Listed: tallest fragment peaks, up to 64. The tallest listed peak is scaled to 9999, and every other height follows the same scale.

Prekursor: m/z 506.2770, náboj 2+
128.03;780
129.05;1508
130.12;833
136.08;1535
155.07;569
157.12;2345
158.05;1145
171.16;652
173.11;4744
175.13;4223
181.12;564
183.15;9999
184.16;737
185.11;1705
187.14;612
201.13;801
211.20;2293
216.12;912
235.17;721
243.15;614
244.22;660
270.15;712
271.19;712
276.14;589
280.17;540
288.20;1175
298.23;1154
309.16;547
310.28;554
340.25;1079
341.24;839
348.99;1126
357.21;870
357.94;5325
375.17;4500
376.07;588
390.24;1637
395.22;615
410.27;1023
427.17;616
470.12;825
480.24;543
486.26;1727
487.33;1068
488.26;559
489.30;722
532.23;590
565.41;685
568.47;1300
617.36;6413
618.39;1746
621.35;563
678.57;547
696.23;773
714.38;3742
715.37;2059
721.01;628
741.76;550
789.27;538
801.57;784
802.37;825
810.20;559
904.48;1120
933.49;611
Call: (pyro)-QVSPIESLR (very strong, 99%)
Elemental formula: C44H74N12O15 | Theoretical neutral mass: 1010.5397 Da | Bonds covered: 6 of 8 | From protein: Vacuolar protein sorting-associated protein 33B (Vps33b, P59016) | Order not fixed by the main ion series: Q1-V2, I5-E6
Fragment ions:
a2 183.15
y5 617.36
y6^2 357.94
y3 375.17
y1 175.13
y6 714.38
y1-H2O 157.12
b2 211.20
y6 13C 715.37
y5 13C 618.39
y4-H2O 486.26
y2 288.20
b3 298.23
y3-H2O 357.21
y7 801.57
b4 395.22
y3 13C 376.07
y5^2 309.16
a5 480.24
b3-H2O 280.17

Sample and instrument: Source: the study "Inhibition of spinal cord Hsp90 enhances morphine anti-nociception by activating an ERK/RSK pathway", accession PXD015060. organism=Mus musculus. Spectra were acquired on Orbitrap Fusion Lumos. Low-resolution MS/MS; allow 0.5 m/z on fragment masses.